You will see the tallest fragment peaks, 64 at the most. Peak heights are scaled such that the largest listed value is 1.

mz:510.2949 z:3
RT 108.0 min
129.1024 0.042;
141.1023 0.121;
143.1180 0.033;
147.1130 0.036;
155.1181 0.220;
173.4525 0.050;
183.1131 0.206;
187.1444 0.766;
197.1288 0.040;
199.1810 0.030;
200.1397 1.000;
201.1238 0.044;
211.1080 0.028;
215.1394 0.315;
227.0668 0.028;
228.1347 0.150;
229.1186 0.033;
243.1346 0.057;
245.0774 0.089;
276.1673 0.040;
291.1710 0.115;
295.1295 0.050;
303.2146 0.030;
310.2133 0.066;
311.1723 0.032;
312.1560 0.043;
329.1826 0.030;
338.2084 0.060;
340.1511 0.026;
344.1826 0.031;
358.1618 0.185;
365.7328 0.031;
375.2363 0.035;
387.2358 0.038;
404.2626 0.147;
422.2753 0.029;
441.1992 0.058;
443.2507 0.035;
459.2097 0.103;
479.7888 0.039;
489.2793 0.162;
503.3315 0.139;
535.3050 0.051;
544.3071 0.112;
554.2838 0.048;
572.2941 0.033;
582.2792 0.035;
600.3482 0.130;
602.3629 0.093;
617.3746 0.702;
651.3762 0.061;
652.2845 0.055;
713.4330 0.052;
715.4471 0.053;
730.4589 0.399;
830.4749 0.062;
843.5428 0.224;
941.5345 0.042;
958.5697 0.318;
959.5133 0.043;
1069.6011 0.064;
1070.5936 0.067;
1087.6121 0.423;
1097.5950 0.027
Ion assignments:
| m/z | ion |
|---|---|
| 129.1024 | y1-H2O |
| 147.1130 | y1 |
| 183.1131 | internal-VT-H2O |
| 187.1444 | internal-IT-CO |
| 197.1288 | internal-IT-H2O |
| 200.1397 | a2 |
| 201.1238 | internal-VT |
| 211.1080 | b2-NH3 |
| 215.1394 | internal-IT |
| 227.0668 | internal-ED-H2O |
| 228.1347 | b2 |
| 229.1186 | internal-DL |
| 243.1346 | internal-LE |
| 245.0774 | internal-ED |
| 303.2146 | y2 |
| 311.1723 | b3-H2O |
| 312.1560 | b3-NH3 |
| 329.1826 | b3 |
| 340.1511 | internal-LED-H2O |
| 344.1826 | internal-TLE |
| 358.1618 | internal-LED |
| 365.7328 | y6++ |
| 387.2358 | y3-NH3 |
| 404.2626 | y3 |
| 422.2753 | y7++ |
| 459.2097 | internal-TLED |
| 479.7888 | y8++ |
| 503.3315 | y4 |
| 535.3050 | y9-H2O++ |
| 544.3071 | y9++ |
| 554.2838 | b5-NH3 |
| 600.3482 | y5-NH3 |
| 617.3746 | y5 |
| 651.3762 | y11++ |
| 713.4330 | y6-NH3 |
| 730.4589 | y6 |
| 843.5428 | y7 |
| 941.5345 | y8-NH3 |
| 958.5697 | y8 |
| 1069.6011 | y9-H2O |
| 1070.5936 | y9-NH3 |
| 1087.6121 | y9 |
ID: NITLEDLINVTRK
ID confidence: 99%
Could also be: nothing close
Mods: none
Elemental formula: C66H117N19O22
Error: +0.5 ppm
Explained intensity: 81%
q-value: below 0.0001
Source protein: Histidine ammonia-lyase 1 (hutH1, Q8RFC2)
Position in protein: 14-26
Species: Fusobacterium nucleatum
Stretches of unproven order: N1-I2

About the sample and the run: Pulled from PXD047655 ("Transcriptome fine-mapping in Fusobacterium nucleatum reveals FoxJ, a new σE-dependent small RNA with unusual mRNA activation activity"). The sample was obtained from Fusobacterium nucleatum subsp. nucleatum ATCC 23726. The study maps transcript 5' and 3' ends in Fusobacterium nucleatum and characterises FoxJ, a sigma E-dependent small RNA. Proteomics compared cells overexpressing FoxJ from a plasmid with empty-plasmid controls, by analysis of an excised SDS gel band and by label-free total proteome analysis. The sample: strain: ATCC 23726; material: cells; genome: NZ_CP028109.1. Protein cleavage by trypsin. MS2 spectra: HCD, acquired on Orbitrap Fusion.